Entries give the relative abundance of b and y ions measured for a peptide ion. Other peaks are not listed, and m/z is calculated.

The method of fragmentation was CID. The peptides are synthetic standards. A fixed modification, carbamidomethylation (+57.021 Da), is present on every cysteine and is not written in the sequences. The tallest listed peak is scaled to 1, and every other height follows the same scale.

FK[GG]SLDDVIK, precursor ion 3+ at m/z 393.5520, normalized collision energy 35
130.602 [0.02] y2++
147.113 [0.17] y1
180.136 [0.01] y3++
195.610 [0.14] b2++
237.650 [0.16] y4++
239.126 [0.05] b3++
260.197 [0.59] y2
295.163 [0.28] y5++
295.668 [0.04] b4++
351.705 [0.17] y6++
353.182 [0.69] b5++
359.265 [0.36] y3
390.214 [0.05] b2
410.695 [0.25] b6++
460.230 [0.11] b7++
474.292 [0.57] y4
477.246 [0.12] b3
516.290 [0.17] y8++
589.319 [1.00] y5
590.330 [0.40] b4
702.403 [0.05] y6
705.357 [0.11] b5
789.435 [0.09] y7
820.384 [0.07] b6
919.452 [0.01] b7

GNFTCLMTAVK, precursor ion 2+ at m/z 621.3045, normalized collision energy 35
246.181 [0.11] y2
317.218 [0.16] y3
319.140 [0.14] b3
331.699 [0.09] y6++
411.714 [0.03] y7++
418.266 [0.57] y4
420.188 [0.22] b4
462.238 [0.04] y8++
535.772 [0.77] y9++
549.307 [0.74] y5
580.218 [0.18] b5
592.794 [0.04] y10++
662.391 [0.55] y6
693.302 [0.14] b6
822.421 [1.00] y7
824.343 [0.15] b7
923.469 [0.72] y8
925.391 [0.09] b8
996.428 [0.12] b9
1070.537 [0.20] y9
1095.496 [0.57] b10

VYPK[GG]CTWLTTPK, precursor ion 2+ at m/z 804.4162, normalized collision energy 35
673.350 [1.00] y10++
754.882 [0.02] y11++
1006.503 [0.01] y8
1345.693 [0.03] y10

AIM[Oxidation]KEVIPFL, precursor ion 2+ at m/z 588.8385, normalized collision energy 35
279.170 [0.03] y2
332.164 [0.02] b3
376.223 [0.73] y3
423.260 [0.01] y7++
449.757 [0.05] b8++
489.307 [0.20] y4
496.778 [0.04] y8++
523.291 [0.11] b9++
553.320 [0.01] y9++
688.370 [0.21] b6
801.454 [1.00] b7
845.513 [0.02] y7
898.507 [0.01] b8
992.549 [0.03] y8
1045.575 [0.01] b9

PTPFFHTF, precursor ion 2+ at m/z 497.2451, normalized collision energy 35
166.086 [0.11] y1
199.108 [0.31] b2
267.134 [0.07] y2
349.668 [0.02] y5++
364.182 [0.03] b6++
398.195 [0.32] y6++
404.193 [0.03] y3
414.706 [0.30] b7++
443.229 [0.06] b4
448.719 [0.04] y7++
551.261 [0.02] y4
590.297 [0.02] b5
698.330 [0.02] y5
727.356 [0.08] b6
795.382 [1.00] y6
828.404 [0.08] b7
896.430 [0.02] y7

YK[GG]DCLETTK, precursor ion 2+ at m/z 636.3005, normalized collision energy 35
248.160 [0.04] y2
349.208 [0.14] y3
406.208 [0.17] b2
478.251 [0.11] y4
521.235 [0.10] b3
554.769 [0.22] y8++
591.335 [0.07] y5
681.266 [0.02] b4
751.365 [0.18] y6
794.350 [0.06] b5
866.392 [1.00] y7
923.393 [0.11] b6
1024.440 [0.05] b7
1108.530 [0.03] y8
1125.488 [0.05] b8

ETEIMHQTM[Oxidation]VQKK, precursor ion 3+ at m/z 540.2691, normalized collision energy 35
231.098 [0.11] b2
251.671 [0.01] y4++
275.208 [0.02] y2
325.189 [0.02] y5++
375.713 [0.05] y6++
403.266 [0.05] y3
439.742 [0.09] y7++
473.224 [0.06] b4
485.719 [0.04] b8++
502.335 [0.09] y4
508.271 [0.71] y8++
559.236 [0.04] b9++
573.792 [1.00] y9++
630.334 [0.32] y10++
649.370 [0.08] y5
672.800 [0.02] b11++
694.855 [0.35] y11++
736.847 [0.16] b12++
745.379 [0.05] y12++
750.418 [0.04] y6
878.476 [0.02] y7

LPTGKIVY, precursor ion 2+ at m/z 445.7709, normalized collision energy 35
182.081 [0.16] y1
211.144 [0.09] b2
281.150 [0.03] y2
312.192 [0.02] b3
340.703 [0.11] y6++
355.234 [0.06] b7++
389.229 [1.00] y7++
497.308 [0.04] b5
579.350 [0.06] y5
610.392 [0.03] b6
680.398 [0.24] y6
709.461 [0.22] b7
777.451 [0.07] y7

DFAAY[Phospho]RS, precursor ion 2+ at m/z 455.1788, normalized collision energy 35
262.151 [0.02] y2
263.103 [0.51] b2
288.613 [0.02] y4++
334.140 [0.32] b3
397.665 [0.05] y6++
402.657 [0.07] b6++
405.177 [0.20] b4
505.181 [0.32] y3
576.218 [0.53] y4
647.255 [1.00] y5
648.207 [0.18] b5
804.308 [0.02] b6

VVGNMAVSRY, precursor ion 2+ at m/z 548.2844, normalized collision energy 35
182.081 [0.19] y1
199.144 [0.20] b2
256.166 [0.03] b3
338.182 [0.09] y2
370.208 [0.07] b4
420.705 [0.01] y7++
425.214 [0.57] y3
449.216 [0.41] y8++
457.747 [0.50] b9++
498.750 [0.12] y9++
501.249 [0.21] b5
524.283 [0.43] y4
572.286 [0.08] b6
595.320 [0.63] y5
671.354 [0.09] b7
726.360 [0.19] y6
758.387 [0.01] b8
840.403 [0.07] y7
897.425 [1.00] y8
914.488 [0.35] b9
996.493 [0.04] y9

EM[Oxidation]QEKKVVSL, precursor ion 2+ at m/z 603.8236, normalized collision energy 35
219.134 [0.53] y2
277.085 [0.13] b2
318.202 [0.20] y3
395.692 [0.07] b6++
405.144 [0.13] b3
417.271 [0.07] y4
445.226 [0.20] b7++
465.785 [0.27] y8++
494.760 [1.00] b8++
534.186 [0.20] b4
538.276 [1.00] b9++
539.302 [0.93] y9++
545.366 [0.40] y5
673.461 [0.73] y6
790.376 [0.27] b6
802.503 [0.20] y7
889.445 [0.47] b7
930.562 [0.20] y8
988.513 [0.53] b8

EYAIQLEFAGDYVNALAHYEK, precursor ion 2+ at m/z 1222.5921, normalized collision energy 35
364.150 [0.02] b3
439.219 [0.10] y3
477.234 [0.03] b4
576.278 [0.19] y4
604.309 [0.01] y10++
605.293 [0.05] b5
647.315 [0.25] y5
690.333 [0.03] y12++
718.377 [0.10] b6
725.852 [0.02] y13++
760.399 [0.13] y6
799.386 [0.05] y14++
831.436 [0.15] y7
847.420 [0.10] b7
863.907 [0.03] y15++
920.449 [0.03] y16++
945.479 [0.37] y8
984.479 [0.14] y17++
994.488 [0.09] b8
1041.021 [0.24] y18++
1044.547 [0.23] y9
1065.525 [0.13] b9
1076.539 [0.17] y19++
1085.018 [0.02] b19++
1122.547 [0.04] b10
1149.539 [0.05] b20++
1158.071 [0.03] y20++
1207.611 [0.45] y10
1237.573 [0.03] b11
1322.638 [0.22] y11
1379.659 [1.00] y12
1400.637 [0.03] b12
1450.696 [0.65] y13
1499.705 [0.05] b13
1597.765 [0.59] y14
1613.748 [0.02] b14
1684.785 [0.04] b15
1726.807 [0.37] y15
1797.869 [0.02] b16
1839.891 [0.21] y16
1868.906 [0.03] b17
1967.950 [0.07] y17